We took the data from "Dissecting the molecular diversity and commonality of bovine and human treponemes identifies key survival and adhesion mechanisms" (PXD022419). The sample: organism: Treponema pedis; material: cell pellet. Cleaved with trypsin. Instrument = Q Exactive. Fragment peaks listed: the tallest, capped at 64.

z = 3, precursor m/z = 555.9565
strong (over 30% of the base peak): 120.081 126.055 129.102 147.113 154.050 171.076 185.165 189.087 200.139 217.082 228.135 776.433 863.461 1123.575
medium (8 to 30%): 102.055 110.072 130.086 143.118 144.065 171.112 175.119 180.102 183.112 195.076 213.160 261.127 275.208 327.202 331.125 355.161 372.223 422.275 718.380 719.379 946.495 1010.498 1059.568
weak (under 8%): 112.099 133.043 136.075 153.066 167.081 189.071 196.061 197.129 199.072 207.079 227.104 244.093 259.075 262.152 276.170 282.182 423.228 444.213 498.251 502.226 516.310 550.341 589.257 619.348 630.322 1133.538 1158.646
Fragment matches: y_1 +K at 147.113, y_2 +K at 275.208, y_3 +F at 422.275, y_4 +Q at 550.341, y_6 +PE at 776.433, y_7 +S at 863.461, y_8 +M(+15.99) at 1010.498, y_9 +L at 1123.575, b_2 +SE at 217.082, b_3 +N at 331.125, b_4 +L at 444.213, y_1-H2O at 129.102, y_1-NH3 at 130.086, y_7-H2O++ at 423.228, y_8-CH4SO at 946.495, y_10-CH4SO at 1158.646, b_2-H2O at 199.072, a_2 at 189.087, NLV internal at 327.202, PEQ internal at 355.161, PEQF internal at 502.226, PEQFK internal at 630.322, imm. E at 102.055, imm. F at 120.081
Suggested sequence: SENLVLM(+15.99)SPEQFKK - firm, 99%
Formula: C73H120N18O24S
Backbone bonds with an ion: 11 of 13
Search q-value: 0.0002
From protein: Coenzyme A disulfide reductase (TPE_2679, S6A585)
Residues: 57-70
Neutral mass: 1664.848 Da
Order taken from the database: S1-E2, P9-E10